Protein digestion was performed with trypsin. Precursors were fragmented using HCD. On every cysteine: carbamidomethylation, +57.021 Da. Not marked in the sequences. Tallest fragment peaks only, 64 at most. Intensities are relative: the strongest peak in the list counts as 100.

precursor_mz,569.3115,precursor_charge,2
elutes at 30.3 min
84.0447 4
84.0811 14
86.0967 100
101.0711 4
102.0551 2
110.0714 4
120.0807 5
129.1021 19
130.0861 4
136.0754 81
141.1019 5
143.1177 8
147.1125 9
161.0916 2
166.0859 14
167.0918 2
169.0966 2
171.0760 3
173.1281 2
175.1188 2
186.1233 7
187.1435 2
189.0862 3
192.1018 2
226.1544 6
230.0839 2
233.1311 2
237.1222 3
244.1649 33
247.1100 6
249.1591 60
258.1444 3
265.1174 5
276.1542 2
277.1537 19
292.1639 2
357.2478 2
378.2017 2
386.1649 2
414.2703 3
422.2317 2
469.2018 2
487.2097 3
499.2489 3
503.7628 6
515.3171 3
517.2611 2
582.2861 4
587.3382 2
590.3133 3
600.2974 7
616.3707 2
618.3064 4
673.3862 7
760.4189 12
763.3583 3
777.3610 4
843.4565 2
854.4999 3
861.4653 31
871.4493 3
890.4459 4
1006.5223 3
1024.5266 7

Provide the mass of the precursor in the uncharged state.
M = (m/z − 1.00728) × 2 = 1136.608 Da.

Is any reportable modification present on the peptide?
Modifications to report: none.

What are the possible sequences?
IYTSGTTGLPK
Estimated probability: 0.99

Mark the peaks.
{"86.0967": "immonium L/I", "136.0754": "immonium Y", "249.1591": "a(2)", "244.1649": "y(2)", "861.4653": "y(9)", "129.1021": "y(1)-H2O", "277.1537": "b(2)", "84.0811": "immonium K-NH3", "760.4189": "y(8)", "147.1125": "y(1)", "1024.5266": "y(10)", "673.3862": "y(7)", "503.7628": "y(10)-H2O++", "226.1544": "y(2)-H2O", "265.1174": "int(YT)", "130.0861": "y(1)-NH3", "414.2703": "y(4)", "237.1222": "int(YT-CO)", "171.0760": "int(TS-H2O)", "189.0862": "int(TS)", "763.3583": "b(8)-H2O", "1006.5223": "y(10)-H2O", "515.3171": "y(5)", "378.2017": "b(3)", "161.0916": "int(TS-CO)", "843.4565": "y(9)-H2O", "357.2478": "y(3)", "616.3707": "y(6)", "422.2317": "y(9)-H2O++"}

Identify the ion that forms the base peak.
Identity of m/z 86.0967: immonium L/I - the immonium ion of leucine or isoleucine.

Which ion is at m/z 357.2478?
m/z 357.2478 is identified as y(3), representing the last 3 residues (LPK), charge 1+.